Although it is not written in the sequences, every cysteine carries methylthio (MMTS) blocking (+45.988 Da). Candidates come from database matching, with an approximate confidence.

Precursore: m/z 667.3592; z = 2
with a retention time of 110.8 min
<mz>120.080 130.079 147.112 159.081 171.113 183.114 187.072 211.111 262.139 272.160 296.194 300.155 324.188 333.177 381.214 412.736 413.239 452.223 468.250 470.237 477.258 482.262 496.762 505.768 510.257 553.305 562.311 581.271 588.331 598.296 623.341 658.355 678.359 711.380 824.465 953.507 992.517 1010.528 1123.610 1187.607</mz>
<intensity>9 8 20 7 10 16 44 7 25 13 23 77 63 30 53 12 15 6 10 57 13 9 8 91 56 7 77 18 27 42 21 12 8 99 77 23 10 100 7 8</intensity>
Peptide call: (-17.03)-QVIGEILQHADK
ID confidence: 0.99
Explained intensity: 89% | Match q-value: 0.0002 | Protein match: Fatty-acid and retinol-binding protein 1 (HPBE_LOCUS12591, A0A3P8D9C1) | Measured neutral mass: 1332.704 Da
Peaks accounted for: 147.112 (y1) | 262.139 (y2) | 333.177 (y3) | 470.237 (y4) | 598.296 (y5) | 711.380 (y6) | 824.465 (y7) | 412.736 (y7++) | 953.507 (y8) | 477.258 (y8++) | 1010.528 (y9) | 505.768 (y9++) | 1123.610 (y10) | 562.311 (y10++) | 211.111 (b2) | 381.214 (b4) | 510.257 (b5) | 623.341 (b6) | 1187.607 (b11) | 452.223 (y4-H2O) | 581.271 (y5-NH3) | 468.250 (y8-H2O++) | 992.517 (y9-H2O) | 496.762 (y9-H2O++) | 553.305 (y10-H2O++) | 183.114 (a2) | 296.194 (a3) | 482.262 (a5) | 658.355 (precursor-H2O++) | 171.113 (internal-IG) | 187.072 (internal-GE) | 300.155 (internal-IGE) | 413.239 (internal-IGEI)

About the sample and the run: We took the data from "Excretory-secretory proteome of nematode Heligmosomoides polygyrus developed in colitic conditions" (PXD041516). The biological material was derived from Heligmosomoides polygyrus bakeri. The sample: material: excretory-secretory products; time: L4 stage (6 days post infection). Digestion protease: trypsin. The experiment used LTQ Orbitrap Elite as its mass spectrometer.